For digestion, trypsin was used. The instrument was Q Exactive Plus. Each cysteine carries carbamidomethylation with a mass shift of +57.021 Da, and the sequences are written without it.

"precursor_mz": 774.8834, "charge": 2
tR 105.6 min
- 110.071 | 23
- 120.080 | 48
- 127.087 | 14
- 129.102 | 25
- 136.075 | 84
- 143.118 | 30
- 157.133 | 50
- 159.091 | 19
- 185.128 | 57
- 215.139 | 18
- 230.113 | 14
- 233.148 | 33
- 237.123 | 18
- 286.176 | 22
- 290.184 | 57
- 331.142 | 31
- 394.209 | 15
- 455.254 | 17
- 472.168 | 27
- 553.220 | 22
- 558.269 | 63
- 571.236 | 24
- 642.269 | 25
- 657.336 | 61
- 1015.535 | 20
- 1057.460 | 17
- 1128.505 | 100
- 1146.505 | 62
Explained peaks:
y2+: 233.148
b3+: 331.142
b6+: 558.269
b7+: 657.336
b12+: 1146.505
y2-H2O+: 215.139
y3-H2O+: 286.176
b12-H2O+: 1128.505
Shortlist: {"AMQGGLVGSDETVALT": 0.90}
Molecular formula: C64H109N17O25S
Precursor mass error: +1.4 ppm
Explained intensity: 39%
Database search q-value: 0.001
Neutral mass: 1547.752 Da